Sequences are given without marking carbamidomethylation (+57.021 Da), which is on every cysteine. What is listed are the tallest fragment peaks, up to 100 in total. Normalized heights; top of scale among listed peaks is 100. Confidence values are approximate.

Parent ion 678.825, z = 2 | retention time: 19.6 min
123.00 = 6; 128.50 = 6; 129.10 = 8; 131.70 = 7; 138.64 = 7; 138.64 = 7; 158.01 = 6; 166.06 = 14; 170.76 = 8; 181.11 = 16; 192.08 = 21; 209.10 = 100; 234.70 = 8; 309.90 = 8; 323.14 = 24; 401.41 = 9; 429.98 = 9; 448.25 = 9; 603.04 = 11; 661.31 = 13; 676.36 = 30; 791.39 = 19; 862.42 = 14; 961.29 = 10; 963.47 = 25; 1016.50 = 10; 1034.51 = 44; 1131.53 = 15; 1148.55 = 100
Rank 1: AHNATADVEATTR (confidence 99%)
Bond coverage: 7 of 12
Protein's organism: Flavobacterium johnsoniae
Peak labels:
448.25 y4
676.36 y6
791.39 y7
862.42 y8
963.47 y9
1034.51 y10
1148.55 y11
209.10 b2
323.14 b3
1016.50 y10-H2O
1131.53 y11-NH3
181.11 a2

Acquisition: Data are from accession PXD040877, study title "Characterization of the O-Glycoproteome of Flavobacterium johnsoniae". This sample is of Flavobacterium johnsoniae UW101 origin. Sample details: strain: UW101; material: soluble fraction; extract: SDS-PAGE gel bands, trypsin digest. The proteins had been digested by trypsin. Tandem mass spectra were obtained on Orbitrap Fusion Lumos.